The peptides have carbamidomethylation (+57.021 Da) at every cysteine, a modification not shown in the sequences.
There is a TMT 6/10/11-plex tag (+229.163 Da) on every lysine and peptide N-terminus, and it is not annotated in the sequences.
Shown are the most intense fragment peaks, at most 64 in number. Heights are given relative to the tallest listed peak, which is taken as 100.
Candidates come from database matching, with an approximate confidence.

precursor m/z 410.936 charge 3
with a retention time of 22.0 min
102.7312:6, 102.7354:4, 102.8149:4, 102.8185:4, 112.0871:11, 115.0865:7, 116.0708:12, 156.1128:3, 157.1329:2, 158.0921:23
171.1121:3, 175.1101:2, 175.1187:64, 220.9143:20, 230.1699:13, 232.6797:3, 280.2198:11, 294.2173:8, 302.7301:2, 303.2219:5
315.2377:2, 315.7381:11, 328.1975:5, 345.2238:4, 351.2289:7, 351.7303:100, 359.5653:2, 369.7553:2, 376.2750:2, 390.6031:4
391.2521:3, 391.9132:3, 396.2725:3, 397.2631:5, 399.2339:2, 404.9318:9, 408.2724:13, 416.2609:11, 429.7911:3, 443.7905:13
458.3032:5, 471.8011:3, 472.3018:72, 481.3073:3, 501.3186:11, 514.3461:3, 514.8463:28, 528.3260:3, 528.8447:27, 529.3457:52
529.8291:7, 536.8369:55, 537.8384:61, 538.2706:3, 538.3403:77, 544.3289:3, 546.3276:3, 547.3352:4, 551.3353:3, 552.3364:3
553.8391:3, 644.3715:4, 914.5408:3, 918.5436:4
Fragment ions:
175.1187,y(1) +R
345.2238,y(3) +GL
416.2609,y(4) +A
529.3457,y(5) +I
644.3715,y(6) +D
294.2173,b(1)^2 +K
351.7303,b(2)^2 +D
408.2724,b(3)^2 +I
443.7905,b(4)^2 +A
472.3018,b(5)^2 +G
528.8447,b(6)^2 +L
158.0921,y(1)-NH3
328.1975,y(3)-NH3
399.2339,y(4)-NH3
404.9318,parent-H2O^3
171.1121,int(GL)
112.0871,imm(R-NH3)
230.1699,cleaved tag
Call: KDIAGLR
Confidence: high
PTMs: only the fixed ones; Calculated monoisotopic mass: 1229.7862 Da; Share of listed intensity explained: 51%; Cleavages seen: 6 of 6; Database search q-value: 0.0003; Source protein: Rho termination factor, N-terminal domain (DQK91_04380, A0A6P1ZP84); Protein positions: 57-63; Species: Oceanidesulfovibrio marinus; Order taken from the database: none

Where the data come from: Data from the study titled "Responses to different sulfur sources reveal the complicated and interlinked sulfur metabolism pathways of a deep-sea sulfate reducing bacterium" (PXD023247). The sample was prepared from Oceanidesulfovibrio marinus. The sample: run type: fraction series; strain: CS1; material: cells. Enzyme used for proteolysis: trypsin. How were the spectra acquired? On Q Exactive Plus, using HCD.